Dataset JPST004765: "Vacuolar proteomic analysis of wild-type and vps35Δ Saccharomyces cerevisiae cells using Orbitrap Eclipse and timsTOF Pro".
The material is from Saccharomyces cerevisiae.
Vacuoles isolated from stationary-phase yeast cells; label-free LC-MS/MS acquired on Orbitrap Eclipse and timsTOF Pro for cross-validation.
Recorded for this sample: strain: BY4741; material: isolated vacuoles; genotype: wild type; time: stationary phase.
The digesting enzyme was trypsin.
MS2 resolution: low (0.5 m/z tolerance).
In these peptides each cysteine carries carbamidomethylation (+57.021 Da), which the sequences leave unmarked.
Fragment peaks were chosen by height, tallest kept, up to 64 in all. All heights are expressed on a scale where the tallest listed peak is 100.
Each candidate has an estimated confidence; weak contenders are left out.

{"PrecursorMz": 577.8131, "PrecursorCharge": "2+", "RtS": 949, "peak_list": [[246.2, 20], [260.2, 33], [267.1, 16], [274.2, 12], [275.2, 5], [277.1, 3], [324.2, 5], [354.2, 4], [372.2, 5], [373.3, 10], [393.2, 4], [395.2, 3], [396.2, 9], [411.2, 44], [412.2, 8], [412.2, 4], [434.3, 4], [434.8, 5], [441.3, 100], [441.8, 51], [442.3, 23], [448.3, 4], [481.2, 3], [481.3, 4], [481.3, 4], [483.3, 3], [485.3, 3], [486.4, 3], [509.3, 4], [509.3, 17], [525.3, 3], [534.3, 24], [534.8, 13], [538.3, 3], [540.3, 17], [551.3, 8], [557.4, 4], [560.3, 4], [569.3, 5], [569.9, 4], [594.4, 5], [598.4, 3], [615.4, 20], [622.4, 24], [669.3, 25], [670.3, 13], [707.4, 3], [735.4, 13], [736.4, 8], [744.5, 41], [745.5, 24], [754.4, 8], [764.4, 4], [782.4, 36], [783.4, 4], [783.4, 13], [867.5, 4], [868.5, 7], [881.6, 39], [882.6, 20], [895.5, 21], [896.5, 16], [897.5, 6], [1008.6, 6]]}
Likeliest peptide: SWHEELLLK (confident)
Modified residues: none; Formula: C54H83N13O15; Calculated monoisotopic mass: 1153.6132 Da; Mass error: -1.3 ppm; Cleavages seen: 8 of 8; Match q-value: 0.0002; Protein match: Uncharacterized vacuolar membrane protein YNL115C (YNL115C, P53925); Position in protein: 451-459; Protein's organism: Saccharomyces cerevisiae; Order not fixed by the main ion series: none
What each peak is: a2 = 246.2, y2 = 260.2, b2 = 274.2, y3 = 373.3, b3-H2O = 393.2, b3 = 411.2, b3 M+1 = 412.2, y7++ = 441.3, y4 = 486.4, y8++ = 534.3, b4 = 540.3, y5-NH3 = 598.4, y5 = 615.4, b5 = 669.3, b5 M+1 = 670.3, y6 = 744.5, y6 M+1 = 745.5, a6 = 754.4, b6-H2O = 764.4, b6 = 782.4, b6 M+1 = 783.4, a7 = 867.5, y7 = 881.6, y7 M+1 = 882.6, b7 = 895.5, b8 = 1008.6